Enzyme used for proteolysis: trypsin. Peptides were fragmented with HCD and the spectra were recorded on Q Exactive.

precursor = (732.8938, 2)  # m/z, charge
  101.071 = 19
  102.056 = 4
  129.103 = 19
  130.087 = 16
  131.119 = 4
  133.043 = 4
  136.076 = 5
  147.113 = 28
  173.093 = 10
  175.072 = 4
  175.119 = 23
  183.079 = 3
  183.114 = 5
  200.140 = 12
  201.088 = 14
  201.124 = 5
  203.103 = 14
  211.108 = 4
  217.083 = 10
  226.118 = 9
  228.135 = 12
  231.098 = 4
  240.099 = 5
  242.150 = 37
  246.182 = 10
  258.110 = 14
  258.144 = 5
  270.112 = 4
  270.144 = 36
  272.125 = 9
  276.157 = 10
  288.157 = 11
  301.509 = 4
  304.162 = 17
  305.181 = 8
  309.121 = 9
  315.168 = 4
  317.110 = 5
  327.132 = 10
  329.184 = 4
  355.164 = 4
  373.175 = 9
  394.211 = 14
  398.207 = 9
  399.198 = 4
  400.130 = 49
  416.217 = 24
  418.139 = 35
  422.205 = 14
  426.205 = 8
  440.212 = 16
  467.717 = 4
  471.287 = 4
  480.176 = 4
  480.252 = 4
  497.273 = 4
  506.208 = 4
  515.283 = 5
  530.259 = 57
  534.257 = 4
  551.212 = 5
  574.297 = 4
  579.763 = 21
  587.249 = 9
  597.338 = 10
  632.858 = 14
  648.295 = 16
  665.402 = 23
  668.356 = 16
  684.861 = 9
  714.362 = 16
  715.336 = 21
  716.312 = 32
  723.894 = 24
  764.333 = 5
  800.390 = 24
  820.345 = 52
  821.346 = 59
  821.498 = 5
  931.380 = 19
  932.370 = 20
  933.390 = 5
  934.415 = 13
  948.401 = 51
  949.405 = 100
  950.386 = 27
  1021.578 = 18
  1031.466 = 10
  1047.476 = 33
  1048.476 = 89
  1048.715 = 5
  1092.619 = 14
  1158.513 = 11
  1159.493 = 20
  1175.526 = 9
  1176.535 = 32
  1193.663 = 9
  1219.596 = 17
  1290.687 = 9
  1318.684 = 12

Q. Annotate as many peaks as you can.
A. 147.113 is y1 +K, 246.182 is y2 +V, 471.287 is y5 +PGA, 665.402 is y7 +PP, 821.498 is y8 +R, 1021.578 is y10 +AE, 1092.619 is y11 +A, 1193.663 is y12 +T, 597.338 is y12++, 632.858 is y13++ +A, 201.088 is b2 +EA, 272.125 is b3 +A, 373.175 is b4 +T, 800.390 is b8, 1219.596 is b13, 1318.684 is b14 +V, 129.103 is y1-H2O, 130.087 is y1-NH3, 183.079 is b2-H2O, 355.164 is b4-H2O, 426.205 is b5-H2O, 440.212 is b9-H2O++, 102.056 is a1, 173.093 is a2, 1290.687 is a14, 723.894 is prec-H2O++

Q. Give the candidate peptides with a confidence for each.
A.
#1 EAATAAERPPPGAVK [very strong, 99%]